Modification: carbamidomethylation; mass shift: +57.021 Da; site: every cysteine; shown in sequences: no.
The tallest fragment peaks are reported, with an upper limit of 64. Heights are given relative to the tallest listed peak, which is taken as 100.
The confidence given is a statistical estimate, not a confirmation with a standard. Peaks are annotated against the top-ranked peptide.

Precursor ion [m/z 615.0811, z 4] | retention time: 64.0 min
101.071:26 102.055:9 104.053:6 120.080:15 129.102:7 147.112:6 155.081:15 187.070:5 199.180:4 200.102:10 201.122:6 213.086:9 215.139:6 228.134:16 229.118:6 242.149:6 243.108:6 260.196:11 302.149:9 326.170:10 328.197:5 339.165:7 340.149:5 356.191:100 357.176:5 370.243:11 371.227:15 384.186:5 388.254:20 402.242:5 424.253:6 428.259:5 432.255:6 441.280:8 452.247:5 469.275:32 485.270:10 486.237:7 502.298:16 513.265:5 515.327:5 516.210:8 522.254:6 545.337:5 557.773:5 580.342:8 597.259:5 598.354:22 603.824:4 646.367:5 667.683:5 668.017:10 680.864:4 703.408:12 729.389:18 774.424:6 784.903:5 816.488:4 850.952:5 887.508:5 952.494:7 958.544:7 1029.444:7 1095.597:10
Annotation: 402.242: y3, 515.327: y4, 646.367: y5, 774.424: y6, 887.508: y7, 958.544: y8, 1095.597: y9, 680.864: y11^2, 729.389: y12^2, 952.494: y16^2, 667.683: y17^3, 603.824: y10-NH3^2, 784.903: y13-H2O^2, 213.086: b2-H2O, 326.170: b3-H2O, 102.055: a1, 302.149: internal PGF, 101.071: imm. Q, 104.053: imm. M, 120.080: imm. F, 668.017: y17^3 iso1
Interpretation: ETLLPGFIEPHQHAIQMILNR (0.99)
Modified residues: none
Elemental formula: C111H177N31O30S
Monoisotopic mass: 2456.2998 Da
Error: -1.8 ppm
Cleavages seen: 11 of 20
Protein match: Protein LONG AFTER FAR-RED 3-like (LOC116297822, A0A6P8I2F3)
Position in protein: 59-79
Order taken from the database: E1-L4, G6-E9, H11-Q12, L19-R21
Probably co-isolated: ERDELQEELSAISGLR, charge 3, m/z 615.65; its peaks: 432.255: y4, 545.337: y5, 703.408: y7, 816.488: y8, 1029.444: b8

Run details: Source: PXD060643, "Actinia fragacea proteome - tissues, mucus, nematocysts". Organism(s): Actinia fragacea. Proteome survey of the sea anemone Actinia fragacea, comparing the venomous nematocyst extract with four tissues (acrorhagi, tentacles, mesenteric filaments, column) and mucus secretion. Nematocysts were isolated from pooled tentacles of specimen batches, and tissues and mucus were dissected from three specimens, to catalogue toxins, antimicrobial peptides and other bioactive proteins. Conditions of this sample: extract: SDT buffer protein extract, trypsin digest. Proteins were cut into peptides with trypsin. Data were collected on Q Exactive HF.